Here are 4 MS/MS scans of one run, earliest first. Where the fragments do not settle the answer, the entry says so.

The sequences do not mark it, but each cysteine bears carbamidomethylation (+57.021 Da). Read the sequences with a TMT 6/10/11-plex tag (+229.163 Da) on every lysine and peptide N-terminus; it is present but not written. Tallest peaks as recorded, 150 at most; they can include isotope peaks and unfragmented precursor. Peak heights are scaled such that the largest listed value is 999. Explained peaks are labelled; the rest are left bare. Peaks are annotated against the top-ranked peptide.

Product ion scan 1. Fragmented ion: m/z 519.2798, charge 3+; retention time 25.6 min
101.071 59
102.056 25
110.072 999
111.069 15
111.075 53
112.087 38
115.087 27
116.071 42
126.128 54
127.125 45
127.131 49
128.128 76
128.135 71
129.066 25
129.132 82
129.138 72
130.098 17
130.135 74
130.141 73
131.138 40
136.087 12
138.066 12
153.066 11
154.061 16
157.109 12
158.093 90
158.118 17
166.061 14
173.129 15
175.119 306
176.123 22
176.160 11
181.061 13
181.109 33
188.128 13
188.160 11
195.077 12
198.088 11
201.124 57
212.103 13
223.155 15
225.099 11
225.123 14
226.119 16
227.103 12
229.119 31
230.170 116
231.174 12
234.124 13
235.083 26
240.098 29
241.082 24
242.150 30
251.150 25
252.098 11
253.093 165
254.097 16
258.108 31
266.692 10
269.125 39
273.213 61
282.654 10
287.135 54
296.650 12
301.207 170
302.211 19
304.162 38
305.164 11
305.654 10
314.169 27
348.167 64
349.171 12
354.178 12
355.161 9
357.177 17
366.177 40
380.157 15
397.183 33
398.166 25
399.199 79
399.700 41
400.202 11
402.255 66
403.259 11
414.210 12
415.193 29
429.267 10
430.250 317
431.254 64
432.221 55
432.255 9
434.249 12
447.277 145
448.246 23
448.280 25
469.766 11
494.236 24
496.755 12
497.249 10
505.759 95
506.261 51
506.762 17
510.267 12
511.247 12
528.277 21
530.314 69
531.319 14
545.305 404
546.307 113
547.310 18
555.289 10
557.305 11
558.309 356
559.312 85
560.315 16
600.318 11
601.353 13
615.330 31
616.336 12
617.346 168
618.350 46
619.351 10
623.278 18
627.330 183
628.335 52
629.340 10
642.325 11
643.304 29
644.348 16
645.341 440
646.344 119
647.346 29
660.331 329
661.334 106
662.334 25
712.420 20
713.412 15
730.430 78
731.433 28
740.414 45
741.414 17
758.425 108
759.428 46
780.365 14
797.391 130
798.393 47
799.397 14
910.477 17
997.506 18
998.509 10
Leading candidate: unassigned

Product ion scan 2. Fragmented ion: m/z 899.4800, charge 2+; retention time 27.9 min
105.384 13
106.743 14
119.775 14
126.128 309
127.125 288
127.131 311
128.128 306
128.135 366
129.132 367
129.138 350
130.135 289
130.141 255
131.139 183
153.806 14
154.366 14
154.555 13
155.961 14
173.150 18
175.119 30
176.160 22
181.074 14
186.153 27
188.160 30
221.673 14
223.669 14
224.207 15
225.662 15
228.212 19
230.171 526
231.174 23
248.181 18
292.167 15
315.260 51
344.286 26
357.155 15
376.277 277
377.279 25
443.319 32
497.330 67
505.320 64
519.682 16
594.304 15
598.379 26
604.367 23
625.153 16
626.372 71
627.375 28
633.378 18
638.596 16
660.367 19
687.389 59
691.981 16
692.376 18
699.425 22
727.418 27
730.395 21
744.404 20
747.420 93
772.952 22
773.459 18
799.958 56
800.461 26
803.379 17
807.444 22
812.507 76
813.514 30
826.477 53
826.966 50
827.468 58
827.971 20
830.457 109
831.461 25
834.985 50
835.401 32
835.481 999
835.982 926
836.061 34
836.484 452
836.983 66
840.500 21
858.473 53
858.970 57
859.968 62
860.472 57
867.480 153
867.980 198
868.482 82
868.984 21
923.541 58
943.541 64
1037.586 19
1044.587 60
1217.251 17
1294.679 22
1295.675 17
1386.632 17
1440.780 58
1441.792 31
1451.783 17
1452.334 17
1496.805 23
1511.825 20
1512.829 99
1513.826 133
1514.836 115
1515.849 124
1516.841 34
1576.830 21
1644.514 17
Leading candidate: unknown

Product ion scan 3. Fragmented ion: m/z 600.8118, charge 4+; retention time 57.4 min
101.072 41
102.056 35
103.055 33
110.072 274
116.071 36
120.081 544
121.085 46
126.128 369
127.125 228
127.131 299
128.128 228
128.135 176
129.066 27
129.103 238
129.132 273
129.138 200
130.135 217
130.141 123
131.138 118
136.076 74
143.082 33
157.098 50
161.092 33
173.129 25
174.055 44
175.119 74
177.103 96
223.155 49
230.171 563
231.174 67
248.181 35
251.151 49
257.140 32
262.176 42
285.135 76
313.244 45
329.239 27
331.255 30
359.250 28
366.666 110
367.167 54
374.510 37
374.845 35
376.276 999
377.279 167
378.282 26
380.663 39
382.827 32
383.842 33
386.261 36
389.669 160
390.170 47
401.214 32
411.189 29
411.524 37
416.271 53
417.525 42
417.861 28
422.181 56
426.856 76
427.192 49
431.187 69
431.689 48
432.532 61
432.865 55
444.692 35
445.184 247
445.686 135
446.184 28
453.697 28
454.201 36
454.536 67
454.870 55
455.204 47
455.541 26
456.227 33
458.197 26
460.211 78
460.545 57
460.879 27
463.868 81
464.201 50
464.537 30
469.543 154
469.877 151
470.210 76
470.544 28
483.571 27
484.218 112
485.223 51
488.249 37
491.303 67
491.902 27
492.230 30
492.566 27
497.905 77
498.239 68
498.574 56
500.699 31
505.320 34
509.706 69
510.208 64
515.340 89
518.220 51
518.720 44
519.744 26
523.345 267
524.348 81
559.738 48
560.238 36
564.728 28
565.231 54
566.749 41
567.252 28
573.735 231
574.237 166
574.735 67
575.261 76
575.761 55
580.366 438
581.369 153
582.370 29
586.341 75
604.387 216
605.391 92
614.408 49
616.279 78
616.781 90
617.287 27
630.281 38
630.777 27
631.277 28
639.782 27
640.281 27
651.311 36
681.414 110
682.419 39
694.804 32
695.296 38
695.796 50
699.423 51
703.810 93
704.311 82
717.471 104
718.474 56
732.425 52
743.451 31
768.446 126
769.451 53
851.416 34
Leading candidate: unassigned

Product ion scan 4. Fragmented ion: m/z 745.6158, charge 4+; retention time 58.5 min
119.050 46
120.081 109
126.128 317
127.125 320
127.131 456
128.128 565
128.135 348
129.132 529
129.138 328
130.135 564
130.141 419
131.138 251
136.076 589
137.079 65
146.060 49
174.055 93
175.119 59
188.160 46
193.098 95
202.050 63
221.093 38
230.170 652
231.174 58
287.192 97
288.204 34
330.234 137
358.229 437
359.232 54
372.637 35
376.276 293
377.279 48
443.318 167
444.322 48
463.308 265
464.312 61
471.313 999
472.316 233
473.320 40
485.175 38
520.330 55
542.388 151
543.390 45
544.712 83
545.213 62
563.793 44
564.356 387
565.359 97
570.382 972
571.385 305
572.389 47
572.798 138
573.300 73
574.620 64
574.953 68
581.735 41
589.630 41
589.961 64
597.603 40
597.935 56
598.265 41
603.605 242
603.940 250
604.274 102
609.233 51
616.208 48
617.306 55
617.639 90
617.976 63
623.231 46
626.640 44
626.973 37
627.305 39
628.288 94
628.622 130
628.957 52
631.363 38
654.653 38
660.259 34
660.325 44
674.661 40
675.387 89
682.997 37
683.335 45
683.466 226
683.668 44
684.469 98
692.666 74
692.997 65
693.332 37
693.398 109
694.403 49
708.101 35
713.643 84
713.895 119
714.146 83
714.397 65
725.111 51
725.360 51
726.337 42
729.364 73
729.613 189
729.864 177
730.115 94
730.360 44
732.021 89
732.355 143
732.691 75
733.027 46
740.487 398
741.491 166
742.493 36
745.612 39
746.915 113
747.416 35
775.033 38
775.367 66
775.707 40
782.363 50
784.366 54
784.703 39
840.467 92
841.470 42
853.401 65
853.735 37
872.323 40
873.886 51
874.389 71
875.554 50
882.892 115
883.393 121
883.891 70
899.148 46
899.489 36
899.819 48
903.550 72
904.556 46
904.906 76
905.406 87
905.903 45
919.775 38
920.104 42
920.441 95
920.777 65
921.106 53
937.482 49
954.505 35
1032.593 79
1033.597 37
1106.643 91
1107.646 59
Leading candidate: none found

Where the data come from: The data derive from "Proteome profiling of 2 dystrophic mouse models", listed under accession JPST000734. Species sampled: Mus musculus. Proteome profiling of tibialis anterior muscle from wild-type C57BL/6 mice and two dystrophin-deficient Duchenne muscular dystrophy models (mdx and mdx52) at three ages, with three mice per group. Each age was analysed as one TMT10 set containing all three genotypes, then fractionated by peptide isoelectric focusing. Cleavage enzyme: trypsin. The mass spectrometer used was Q Exactive, with HCD as the fragmentation method.